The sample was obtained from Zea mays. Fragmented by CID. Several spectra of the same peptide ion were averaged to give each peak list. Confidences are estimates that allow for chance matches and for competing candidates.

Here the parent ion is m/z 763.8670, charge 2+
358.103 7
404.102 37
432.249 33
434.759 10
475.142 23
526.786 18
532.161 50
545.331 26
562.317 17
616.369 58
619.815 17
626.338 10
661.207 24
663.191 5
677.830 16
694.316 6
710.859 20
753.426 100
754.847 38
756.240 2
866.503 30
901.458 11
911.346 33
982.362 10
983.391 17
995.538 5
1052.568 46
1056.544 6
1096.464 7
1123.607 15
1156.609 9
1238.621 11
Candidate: (ac)-MDDAGEIHALGSLR
Chance of being right: 0.99
Lower-ranked matches: none close
Mods: acetylation on the N-terminus
Monoisotopic mass: 1525.7195 Da
Intensity explained: 83%
Stretches of unproven order: M1-D2, G11-R14
Fragment assignments: b3 = 404.102; y4 = 432.249; b4 = 475.142; y10++ = 526.786; b5 = 532.161; y5 = 545.331; y11++ = 562.317; y6 = 616.369; y12++ = 619.815; b6 = 661.207; y7 = 753.426; precursor-H2O++ = 754.847; y8 = 866.503; b8 = 911.346; b9 = 982.362; y9 = 995.538; y10 = 1052.568; y11 = 1123.607; y12 = 1238.621